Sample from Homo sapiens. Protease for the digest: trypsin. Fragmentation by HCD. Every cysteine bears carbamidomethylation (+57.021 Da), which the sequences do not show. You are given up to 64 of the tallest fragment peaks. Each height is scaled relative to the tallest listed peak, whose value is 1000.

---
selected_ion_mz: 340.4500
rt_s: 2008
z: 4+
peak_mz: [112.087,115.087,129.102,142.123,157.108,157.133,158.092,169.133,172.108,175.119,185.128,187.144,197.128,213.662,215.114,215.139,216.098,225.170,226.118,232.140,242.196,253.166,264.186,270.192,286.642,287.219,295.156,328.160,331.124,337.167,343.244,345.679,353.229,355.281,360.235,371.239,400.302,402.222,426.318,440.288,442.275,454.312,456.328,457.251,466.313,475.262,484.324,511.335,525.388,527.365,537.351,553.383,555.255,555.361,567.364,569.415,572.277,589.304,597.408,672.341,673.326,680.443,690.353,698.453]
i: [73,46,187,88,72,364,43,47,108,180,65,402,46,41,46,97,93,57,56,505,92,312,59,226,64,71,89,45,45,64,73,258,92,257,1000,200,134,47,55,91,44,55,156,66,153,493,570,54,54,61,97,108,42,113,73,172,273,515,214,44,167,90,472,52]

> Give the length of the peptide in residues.
The peptide has 12 residues.

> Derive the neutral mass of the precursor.
In daltons, 1357.771, from (m/z − 1.00728) × 4.

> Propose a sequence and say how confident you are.
VNKITITNDKGR
P(correct): 99%

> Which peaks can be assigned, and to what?
imm(R-NH3)	112.087
y1-H2O	157.108
y1-NH3	158.092
y3-NH3++	172.108
y1	175.119
int IT-CO	187.144
int IT-H2O	197.128
y2-NH3	215.114
int IT	215.139
int TN	216.098
y2	232.140
y5-NH3++	286.642
y5++	295.156
int TND	331.124
y6-NH3++	337.167
y6++	345.679
y3	360.235
y7++	402.222
y4-H2O	457.251
y4	475.262
y5-NH3	572.277
y5	589.304
y6-H2O	672.341
y6-NH3	673.326
y6	690.353

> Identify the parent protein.
Heat shock 70 kDa protein 1-like (HSPA1L, P34931), residues 500 to 511.